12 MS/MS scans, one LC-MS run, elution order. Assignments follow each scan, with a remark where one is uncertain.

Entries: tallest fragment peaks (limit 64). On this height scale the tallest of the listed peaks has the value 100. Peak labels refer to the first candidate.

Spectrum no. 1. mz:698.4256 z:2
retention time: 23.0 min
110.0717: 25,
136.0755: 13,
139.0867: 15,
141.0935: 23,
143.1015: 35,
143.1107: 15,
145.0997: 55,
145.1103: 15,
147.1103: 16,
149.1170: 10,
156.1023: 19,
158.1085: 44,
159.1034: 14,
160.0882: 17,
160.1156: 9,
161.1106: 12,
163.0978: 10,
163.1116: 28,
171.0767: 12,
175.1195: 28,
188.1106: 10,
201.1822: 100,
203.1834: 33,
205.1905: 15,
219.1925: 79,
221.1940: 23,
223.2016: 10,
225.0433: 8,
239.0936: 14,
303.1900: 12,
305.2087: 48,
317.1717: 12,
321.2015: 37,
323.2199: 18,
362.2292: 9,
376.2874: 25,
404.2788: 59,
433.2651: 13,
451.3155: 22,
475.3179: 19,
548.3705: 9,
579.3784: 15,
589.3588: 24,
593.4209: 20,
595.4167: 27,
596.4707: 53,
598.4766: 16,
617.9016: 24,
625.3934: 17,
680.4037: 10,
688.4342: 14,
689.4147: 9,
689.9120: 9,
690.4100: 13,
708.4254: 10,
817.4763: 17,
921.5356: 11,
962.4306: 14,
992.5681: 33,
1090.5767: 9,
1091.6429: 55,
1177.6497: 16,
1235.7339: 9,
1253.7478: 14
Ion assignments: 579.3784: y2 +K[+304.2054]Q, 708.4254: y3 +E, 921.5356: y5 +NV, 992.5681: y6 +A, 404.2788: b1 +[+304.2054]-V, 475.3179: b2 +A, 589.3588: b3 +N, 688.4342: b4 +V, 817.4763: b5 +E, 625.3934: b6^2 +K[+304.2054], 690.4100: y3-H2O, 376.2874: a1, 689.4147: parent-H2O^2, 689.9120: parent-NH3^2
Match: [+304.2054]-VANVEK[+304.2054]Q
How sure: confident
PTMs: an iTRAQ 8-plex tag on the N-terminus and an iTRAQ 8-plex tag on K6
Peptide ends: one end was not made by the enzyme
Stretches of unproven order: none

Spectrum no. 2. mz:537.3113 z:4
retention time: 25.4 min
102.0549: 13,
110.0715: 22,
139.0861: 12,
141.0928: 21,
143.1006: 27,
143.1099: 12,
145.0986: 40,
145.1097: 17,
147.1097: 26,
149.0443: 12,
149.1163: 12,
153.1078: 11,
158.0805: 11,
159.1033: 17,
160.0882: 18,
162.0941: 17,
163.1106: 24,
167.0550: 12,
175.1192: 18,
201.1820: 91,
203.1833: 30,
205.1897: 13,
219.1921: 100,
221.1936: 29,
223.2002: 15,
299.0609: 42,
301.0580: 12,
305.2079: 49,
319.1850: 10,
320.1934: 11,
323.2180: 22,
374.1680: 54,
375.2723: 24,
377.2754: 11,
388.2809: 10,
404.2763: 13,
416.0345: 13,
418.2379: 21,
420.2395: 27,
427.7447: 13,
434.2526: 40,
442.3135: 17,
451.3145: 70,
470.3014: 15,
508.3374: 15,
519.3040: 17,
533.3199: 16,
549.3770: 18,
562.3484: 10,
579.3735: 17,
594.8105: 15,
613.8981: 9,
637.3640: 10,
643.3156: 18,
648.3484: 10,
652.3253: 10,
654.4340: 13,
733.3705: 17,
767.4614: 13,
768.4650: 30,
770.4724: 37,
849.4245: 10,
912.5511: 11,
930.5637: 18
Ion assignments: 451.3145: y1 +K[+304.2054], 442.3135: y2^2 +K[+304.2054], 549.3770: y4^2 +TL, 613.8981: y5^2 +E, 434.2526: b1 +[+304.2054]-E, 533.3199: b2 +V, 648.3484: b3 +N[+0.9840], 849.4245: b5 +SN, 102.0549: imm E
Match: [+304.2054]-EVN[+0.9840]SNAETLK[+304.2054]K[+304.2054]
How sure: leaning
Runners-up: [+304.2054]-EVNSN[+0.9840]AETLK[+304.2054]K[+304.2054], doubtful

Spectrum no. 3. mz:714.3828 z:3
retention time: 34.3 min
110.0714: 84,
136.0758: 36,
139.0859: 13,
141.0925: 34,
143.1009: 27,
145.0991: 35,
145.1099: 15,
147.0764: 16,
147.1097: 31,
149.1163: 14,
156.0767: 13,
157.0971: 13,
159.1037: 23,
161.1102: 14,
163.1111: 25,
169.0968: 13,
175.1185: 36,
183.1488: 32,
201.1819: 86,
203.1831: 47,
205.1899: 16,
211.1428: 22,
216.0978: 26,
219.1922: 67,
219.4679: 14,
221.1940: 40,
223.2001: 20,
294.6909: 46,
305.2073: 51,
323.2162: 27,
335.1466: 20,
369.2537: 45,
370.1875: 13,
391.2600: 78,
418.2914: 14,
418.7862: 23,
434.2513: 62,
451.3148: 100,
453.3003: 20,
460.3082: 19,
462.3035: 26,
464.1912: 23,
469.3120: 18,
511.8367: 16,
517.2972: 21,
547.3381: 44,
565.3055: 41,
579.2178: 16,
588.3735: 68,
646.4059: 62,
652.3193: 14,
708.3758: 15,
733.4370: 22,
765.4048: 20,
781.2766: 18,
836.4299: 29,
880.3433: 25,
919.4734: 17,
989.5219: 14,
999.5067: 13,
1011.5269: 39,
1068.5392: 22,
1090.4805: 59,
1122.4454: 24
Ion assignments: 451.3148: y1 +K[+304.2054], 588.3735: y2 +H, 294.6909: y2^2, 565.3055: y7^2, 434.2513: b1 +[+304.2054]-E, 547.3381: b2 +L, 646.4059: b3 +V, 733.4370: b4 +S, 1011.5269: b6 +YD, 1068.5392: b7 +G, 708.3758: parent-NH3^3, 110.0714: imm H, 136.0758: imm Y
Match: [+304.2054]-ELVSYDGPC[+57.0215]NLHK[+304.2054] isolated at M+1
How sure: confident
PTMs: an iTRAQ 8-plex tag on the N-terminus, carbamidomethylation on C9 and an iTRAQ 8-plex tag on K13
Stretches of unproven order: Y5-D6, P8-L11

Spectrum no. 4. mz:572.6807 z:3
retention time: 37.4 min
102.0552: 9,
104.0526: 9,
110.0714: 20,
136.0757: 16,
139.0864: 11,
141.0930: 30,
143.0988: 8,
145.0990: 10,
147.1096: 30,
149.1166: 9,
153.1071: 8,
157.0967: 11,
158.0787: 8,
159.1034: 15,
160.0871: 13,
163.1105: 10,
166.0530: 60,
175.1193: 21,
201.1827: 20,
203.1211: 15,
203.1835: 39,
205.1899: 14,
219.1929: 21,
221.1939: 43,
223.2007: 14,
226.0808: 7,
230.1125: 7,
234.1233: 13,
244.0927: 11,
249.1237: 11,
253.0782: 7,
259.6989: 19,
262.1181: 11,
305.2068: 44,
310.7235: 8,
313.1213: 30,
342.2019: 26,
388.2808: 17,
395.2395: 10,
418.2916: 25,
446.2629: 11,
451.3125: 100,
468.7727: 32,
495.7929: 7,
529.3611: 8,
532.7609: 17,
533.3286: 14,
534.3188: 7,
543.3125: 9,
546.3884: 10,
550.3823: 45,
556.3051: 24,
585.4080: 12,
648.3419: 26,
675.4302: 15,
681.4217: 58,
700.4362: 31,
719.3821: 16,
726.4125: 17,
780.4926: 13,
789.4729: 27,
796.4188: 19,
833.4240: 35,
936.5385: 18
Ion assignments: 451.3125: y1 +K[+304.2054], 550.3823: y2 +V, 681.4217: y3 +M, 780.4926: y4 +V, 546.3884: b2 +K[+304.2054]L, 675.4302: b3 +E, 789.4729: b4 +N, 395.2395: b4^2, 936.5385: b5 +F, 468.7727: b5^2, 529.3611: b2-NH3, 102.0552: imm E, 104.0526: imm M
Match: K[+304.2054]LENFVMVK[+304.2054]
How sure: fairly confident
Runners-up: [+304.2054]-KLENFVMVK[+304.2054], doubtful
PTMs: an iTRAQ 8-plex tag on K1 and an iTRAQ 8-plex tag on K9
Stretches of unproven order: K1-L2

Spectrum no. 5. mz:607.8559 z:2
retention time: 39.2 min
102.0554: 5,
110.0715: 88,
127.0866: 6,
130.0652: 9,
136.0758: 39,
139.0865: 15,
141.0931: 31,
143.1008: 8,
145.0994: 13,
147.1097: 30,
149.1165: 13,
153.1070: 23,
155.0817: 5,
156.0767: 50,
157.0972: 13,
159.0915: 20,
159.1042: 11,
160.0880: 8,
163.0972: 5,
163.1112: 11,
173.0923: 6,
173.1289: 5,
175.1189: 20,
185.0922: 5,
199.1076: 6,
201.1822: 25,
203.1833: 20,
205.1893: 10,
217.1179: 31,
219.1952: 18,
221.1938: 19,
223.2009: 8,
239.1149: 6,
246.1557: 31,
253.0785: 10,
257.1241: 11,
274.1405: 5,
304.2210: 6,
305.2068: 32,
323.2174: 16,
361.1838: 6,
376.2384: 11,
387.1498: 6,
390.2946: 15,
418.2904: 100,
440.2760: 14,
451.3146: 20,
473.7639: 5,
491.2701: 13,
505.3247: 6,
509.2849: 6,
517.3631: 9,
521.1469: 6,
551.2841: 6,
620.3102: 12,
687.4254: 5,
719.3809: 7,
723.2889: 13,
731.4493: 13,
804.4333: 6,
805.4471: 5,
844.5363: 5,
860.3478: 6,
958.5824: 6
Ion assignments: 156.0767: y1 +H, 257.1241: y2 +T, 418.2904: b1 +[+304.2054]-I, 517.3631: b2 +V, 731.4493: b4 +VD, 844.5363: b5 +L, 958.5824: b6 +N, 239.1149: y2-H2O, 390.2946: a1, 110.0715: imm H
Match: [+304.2054]-IVVDLNTH
How sure: confident
PTMs: an iTRAQ 8-plex tag on the N-terminus
Peptide ends: one end was not made by the enzyme
Stretches of unproven order: V3-D4

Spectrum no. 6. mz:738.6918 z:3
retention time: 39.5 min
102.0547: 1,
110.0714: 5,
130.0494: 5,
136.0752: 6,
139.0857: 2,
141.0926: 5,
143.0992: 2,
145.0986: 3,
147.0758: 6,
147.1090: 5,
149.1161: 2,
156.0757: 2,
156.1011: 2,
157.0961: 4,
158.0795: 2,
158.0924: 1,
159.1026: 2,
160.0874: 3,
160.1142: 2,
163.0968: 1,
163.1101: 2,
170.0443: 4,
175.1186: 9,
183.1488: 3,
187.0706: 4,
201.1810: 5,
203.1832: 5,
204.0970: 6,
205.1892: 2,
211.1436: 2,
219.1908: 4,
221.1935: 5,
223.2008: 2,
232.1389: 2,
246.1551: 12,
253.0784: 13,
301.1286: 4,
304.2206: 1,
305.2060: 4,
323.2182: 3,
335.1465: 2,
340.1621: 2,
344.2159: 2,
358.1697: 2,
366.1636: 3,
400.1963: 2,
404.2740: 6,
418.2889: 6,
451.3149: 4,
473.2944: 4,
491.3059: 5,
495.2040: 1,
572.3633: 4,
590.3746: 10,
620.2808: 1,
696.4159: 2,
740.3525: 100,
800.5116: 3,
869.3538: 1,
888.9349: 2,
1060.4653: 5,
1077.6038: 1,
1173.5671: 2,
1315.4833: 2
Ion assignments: 147.0758: y1 +Q, 204.0970: y2 +G, 869.3538: y7, 1315.4833: y11, 404.2740: b1 +[+304.2054]-V, 491.3059: b2 +S, 590.3746: b3 +V, 800.5116: b5 +PI, 888.9349: b13^2, 130.0494: y1-NH3, 187.0706: y2-NH3, 473.2944: b2-H2O, 572.3633: b3-H2O, 102.0547: imm E, 136.0752: imm Y
Match: [+304.2054]-VSVPIVSDDEC[+57.0215]RDAYGQ
How sure: confident
PTMs: an iTRAQ 8-plex tag on the N-terminus and carbamidomethylation on C11
Peptide ends: one end was not made by the enzyme
Stretches of unproven order: P4-I5, S7-E10, C11-D13, A14-Y15

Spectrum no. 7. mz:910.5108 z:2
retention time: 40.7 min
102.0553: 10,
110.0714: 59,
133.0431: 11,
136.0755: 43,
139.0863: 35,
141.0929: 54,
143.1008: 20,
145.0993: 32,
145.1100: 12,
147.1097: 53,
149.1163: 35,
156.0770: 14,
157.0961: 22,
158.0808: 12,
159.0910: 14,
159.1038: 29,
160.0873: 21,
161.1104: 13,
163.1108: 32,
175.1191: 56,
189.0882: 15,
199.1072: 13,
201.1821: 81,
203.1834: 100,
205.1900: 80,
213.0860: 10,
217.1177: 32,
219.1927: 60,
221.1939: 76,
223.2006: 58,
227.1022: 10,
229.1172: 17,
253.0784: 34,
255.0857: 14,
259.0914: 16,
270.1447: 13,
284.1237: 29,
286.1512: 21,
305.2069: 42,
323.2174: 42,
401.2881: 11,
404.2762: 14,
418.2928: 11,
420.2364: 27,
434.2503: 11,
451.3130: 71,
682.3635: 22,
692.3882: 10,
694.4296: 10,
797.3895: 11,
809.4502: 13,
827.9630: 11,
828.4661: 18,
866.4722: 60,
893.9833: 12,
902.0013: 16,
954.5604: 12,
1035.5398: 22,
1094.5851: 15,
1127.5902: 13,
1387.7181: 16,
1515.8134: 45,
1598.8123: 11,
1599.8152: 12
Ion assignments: 451.3130: y1 +K[+304.2054], 954.5604: y6, 286.1512: b2 +RE, 694.4296: b6, 866.4722: b8 +GD, 1094.5851: b10 +VE, 902.0013: parent-NH3^2, 102.0553: imm E
Match: REPVIVGDVEAGFK[+304.2054]
How sure: leaning

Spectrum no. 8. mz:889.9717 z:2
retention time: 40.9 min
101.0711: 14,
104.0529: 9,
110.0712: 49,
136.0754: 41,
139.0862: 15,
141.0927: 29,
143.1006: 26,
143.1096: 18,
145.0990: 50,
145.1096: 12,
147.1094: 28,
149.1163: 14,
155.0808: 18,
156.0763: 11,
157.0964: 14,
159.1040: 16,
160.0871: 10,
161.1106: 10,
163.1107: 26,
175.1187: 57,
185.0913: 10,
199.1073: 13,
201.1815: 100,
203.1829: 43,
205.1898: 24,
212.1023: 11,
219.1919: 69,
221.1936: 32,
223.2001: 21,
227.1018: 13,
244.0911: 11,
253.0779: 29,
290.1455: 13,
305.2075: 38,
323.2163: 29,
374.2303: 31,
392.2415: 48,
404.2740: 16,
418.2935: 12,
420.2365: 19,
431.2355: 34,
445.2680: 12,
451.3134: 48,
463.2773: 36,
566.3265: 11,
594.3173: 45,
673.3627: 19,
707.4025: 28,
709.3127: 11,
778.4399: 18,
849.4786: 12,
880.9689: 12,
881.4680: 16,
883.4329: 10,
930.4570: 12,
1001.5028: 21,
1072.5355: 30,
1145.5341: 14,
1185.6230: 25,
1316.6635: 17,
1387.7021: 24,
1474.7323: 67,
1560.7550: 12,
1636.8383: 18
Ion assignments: 175.1187: y1 +R, 431.2355: y4 +AGQ, 673.3627: y6 +LE, 930.4570: y8 +QE, 1001.5028: y9 +A, 1072.5355: y10 +A, 1185.6230: y11 +L, 1316.6635: y12 +M, 1387.7021: y13 +A, 392.2415: b1 +[+304.2054]-S, 463.2773: b2 +A, 594.3173: b3 +M, 707.4025: b4 +L, 778.4399: b5 +A, 849.4786: b6 +A, 445.2680: b2-H2O, 566.3265: a3, 880.9689: parent-H2O^2, 881.4680: parent-NH3^2, 101.0711: imm Q, 104.0529: imm M
Match: [+304.2054]-SAMLAAQELEAGQR
How sure: confident
PTMs: an iTRAQ 8-plex tag on the N-terminus
Peptide ends: one end was not made by the enzyme
Stretches of unproven order: Q7-E8, L9-E10, A11-Q13

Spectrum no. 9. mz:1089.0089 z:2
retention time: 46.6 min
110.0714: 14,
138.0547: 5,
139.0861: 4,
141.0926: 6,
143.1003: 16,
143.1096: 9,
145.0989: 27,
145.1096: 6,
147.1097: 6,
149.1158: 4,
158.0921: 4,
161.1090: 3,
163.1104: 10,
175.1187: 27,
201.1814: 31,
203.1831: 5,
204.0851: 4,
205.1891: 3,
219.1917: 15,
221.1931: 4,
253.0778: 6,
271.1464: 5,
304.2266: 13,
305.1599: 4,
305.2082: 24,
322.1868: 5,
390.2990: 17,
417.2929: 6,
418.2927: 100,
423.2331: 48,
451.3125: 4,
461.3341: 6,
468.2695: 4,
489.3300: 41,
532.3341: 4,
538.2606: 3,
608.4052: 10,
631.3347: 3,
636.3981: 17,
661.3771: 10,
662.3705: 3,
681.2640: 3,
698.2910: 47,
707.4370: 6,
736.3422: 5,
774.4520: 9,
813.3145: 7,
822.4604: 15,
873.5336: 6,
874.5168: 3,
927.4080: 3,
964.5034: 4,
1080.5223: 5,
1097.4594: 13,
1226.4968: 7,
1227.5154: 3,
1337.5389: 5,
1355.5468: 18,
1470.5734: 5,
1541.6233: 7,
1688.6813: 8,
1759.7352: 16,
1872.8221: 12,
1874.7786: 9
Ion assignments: 175.1187: y1 +R, 322.1868: y2 +F, 423.2331: y3 +T, 538.2606: y4 +D, 698.2910: y5 +C[+57.0215], 813.3145: y6 +D, 1097.4594: y9 +GNI, 1226.4968: y10 +E, 1355.5468: y11 +E, 1470.5734: y12 +D, 1541.6233: y13 +A, 1688.6813: y14 +F, 1759.7352: y15 +A, 418.2927: b1 +[+304.2054]-L, 489.3300: b2 +A, 636.3981: b3 +F, 707.4370: b4 +A, 822.4604: b5 +D, 158.0921: y1-NH3, 305.1599: y2-NH3, 681.2640: y5-NH3, 1337.5389: y11-H2O, 390.2990: a1, 461.3341: a2, 608.4052: a3
Match: [+304.2054]-LAFADEEGNIDC[+57.0215]DTFR
How sure: confident
PTMs: an iTRAQ 8-plex tag on the N-terminus and carbamidomethylation on C12
Peptide ends: one end was not made by the enzyme
Stretches of unproven order: G8-I10

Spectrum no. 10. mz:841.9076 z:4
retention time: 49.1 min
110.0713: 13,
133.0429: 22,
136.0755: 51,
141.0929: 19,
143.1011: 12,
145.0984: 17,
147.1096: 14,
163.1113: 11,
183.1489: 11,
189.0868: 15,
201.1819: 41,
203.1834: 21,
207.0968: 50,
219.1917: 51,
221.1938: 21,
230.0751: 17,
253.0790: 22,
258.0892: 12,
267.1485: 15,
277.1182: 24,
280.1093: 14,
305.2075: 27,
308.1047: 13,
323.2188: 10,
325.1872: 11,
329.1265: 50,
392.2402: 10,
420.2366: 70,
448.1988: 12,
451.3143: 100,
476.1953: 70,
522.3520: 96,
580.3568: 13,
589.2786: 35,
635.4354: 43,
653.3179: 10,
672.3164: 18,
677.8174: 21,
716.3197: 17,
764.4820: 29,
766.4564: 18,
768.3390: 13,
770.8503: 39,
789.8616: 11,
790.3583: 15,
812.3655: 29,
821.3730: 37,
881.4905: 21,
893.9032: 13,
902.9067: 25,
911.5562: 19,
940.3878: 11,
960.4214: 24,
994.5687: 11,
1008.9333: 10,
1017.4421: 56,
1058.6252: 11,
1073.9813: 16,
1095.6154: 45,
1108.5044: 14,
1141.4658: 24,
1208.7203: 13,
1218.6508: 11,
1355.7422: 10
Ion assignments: 451.3143: y1 +K[+304.2054], 522.3520: y2 +A, 635.4354: y3 +I, 764.4820: y4 +E, 911.5562: y5 +F, 1058.6252: y6 +F, 1218.6508: y7 +C[+57.0215], 420.2366: b1 +[+304.2054]-N[+0.9840], 677.8174: b9^2, 770.8503: b11^2 +GE, 821.3730: b12^2 +T, 902.9067: b13^2 +Y, 960.4214: b14^2 +N[+0.9840], 1017.4421: b15^2 +N, 1073.9813: b16^2 +I, 812.3655: b12-H2O^2, 893.9032: b13-H2O^2, 1008.9333: b15-NH3^2, 392.2402: a1, 230.0751: int N[+0.9840]N, 277.1182: int FE, 280.1093: int C[+57.0215]F-CO, 308.1047: int C[+57.0215]F, 133.0429: imm C(cam), 136.0755: imm Y
Match: [+304.2054]-N[+0.9840]YRPVC[+57.0215]GSDGETYN[+0.9840]NIC[+57.0215]FFEIAK[+304.2054]
How sure: fairly confident
Runners-up: [+304.2054]-N[+0.9840]YRPVC[+57.0215]GSDGETYNN[+0.9840]IC[+57.0215]FFEIAK[+304.2054], doubtful
PTMs: an iTRAQ 8-plex tag on the N-terminus, deamidation on N1, carbamidomethylation on C6, deamidation on N14, carbamidomethylation on C17 and an iTRAQ 8-plex tag on K23
Stretches of unproven order: Y2-D9, G10-E11

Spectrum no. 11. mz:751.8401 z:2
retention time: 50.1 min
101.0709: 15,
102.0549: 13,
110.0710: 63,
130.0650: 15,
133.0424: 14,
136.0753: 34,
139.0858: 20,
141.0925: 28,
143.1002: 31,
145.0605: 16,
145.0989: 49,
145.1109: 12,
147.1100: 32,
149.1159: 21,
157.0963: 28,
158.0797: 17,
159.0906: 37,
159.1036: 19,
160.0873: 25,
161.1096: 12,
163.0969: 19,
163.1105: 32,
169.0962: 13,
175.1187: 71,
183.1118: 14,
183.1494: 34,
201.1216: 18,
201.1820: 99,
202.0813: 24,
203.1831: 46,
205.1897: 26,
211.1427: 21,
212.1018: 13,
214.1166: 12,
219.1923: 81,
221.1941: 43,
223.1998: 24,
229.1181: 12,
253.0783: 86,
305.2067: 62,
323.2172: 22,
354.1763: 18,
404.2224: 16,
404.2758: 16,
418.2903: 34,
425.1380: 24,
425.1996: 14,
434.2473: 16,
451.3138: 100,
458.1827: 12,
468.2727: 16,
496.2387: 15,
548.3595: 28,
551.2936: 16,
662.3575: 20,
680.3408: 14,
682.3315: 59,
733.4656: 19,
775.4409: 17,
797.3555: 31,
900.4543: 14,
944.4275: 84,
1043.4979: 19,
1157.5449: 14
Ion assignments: 175.1187: y1 +R, 404.2224: y3 +TQ, 551.2936: y4 +F, 682.3315: y5 +M, 797.3555: y6 +D, 944.4275: y7 +F, 1043.4979: y8 +V, 1157.5449: y9 +N, 145.0605: b2 +SG, 202.0813: b3 +G, 101.0709: imm Q
Match: SGGGSNVFDMFTQR
How sure: confident
PTMs: none
Stretches of unproven order: S1-G2, G4-S5, T12-Q13

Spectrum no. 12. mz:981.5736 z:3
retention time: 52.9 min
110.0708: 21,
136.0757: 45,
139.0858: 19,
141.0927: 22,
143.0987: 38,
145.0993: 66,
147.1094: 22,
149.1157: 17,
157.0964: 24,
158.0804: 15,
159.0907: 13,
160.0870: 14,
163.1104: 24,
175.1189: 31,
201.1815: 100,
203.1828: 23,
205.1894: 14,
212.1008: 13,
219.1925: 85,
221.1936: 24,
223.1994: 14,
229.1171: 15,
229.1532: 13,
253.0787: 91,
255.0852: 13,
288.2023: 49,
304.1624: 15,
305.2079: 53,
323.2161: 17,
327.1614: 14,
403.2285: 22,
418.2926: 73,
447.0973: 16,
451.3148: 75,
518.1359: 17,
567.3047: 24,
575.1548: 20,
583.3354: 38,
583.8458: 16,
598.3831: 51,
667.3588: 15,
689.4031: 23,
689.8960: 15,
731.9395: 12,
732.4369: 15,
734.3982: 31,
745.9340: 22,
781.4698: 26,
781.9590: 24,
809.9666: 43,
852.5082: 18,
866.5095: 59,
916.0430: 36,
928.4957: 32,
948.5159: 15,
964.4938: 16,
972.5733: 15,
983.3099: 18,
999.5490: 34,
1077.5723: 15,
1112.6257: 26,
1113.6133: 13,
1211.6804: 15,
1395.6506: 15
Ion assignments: 451.3148: y1 +K[+304.2054], 598.3831: y2 +F, 928.4957: y6, 999.5490: y7 +A, 1112.6257: y8 +L, 1211.6804: y9 +V, 418.2926: b1 +[+304.2054]-I, 734.3982: b4 +SND, 583.8458: b5^2 +K[+304.2054], 689.4031: b7^2 +PN, 745.9340: b8^2 +I, 781.4698: b9^2 +A, 809.9666: b10^2 +G, 866.5095: b11^2 +L, 916.0430: b12^2 +V, 972.5733: b13^2 +L, 305.2079: whole tag
Match: [+304.2054]-ISNDK[+304.2054]PNIAGLVLAGSADFK[+304.2054]
How sure: confident
PTMs: an iTRAQ 8-plex tag on the N-terminus, an iTRAQ 8-plex tag on K5 and an iTRAQ 8-plex tag on K20
Peptide ends: one end was not made by the enzyme
Stretches of unproven order: S2-D4, P6-N7, G15-D18

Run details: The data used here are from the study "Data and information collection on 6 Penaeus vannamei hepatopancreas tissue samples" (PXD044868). The sample analysed here came from Penaeus vannamei. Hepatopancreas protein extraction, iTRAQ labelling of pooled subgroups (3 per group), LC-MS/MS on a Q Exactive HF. Sample details: material: hepatopancreas; treatment: white spot syndrome virus infection; time: 12 h post infection. Digestion was done with trypsin. The mass spectrometer used for acquisition was Q Exactive HF.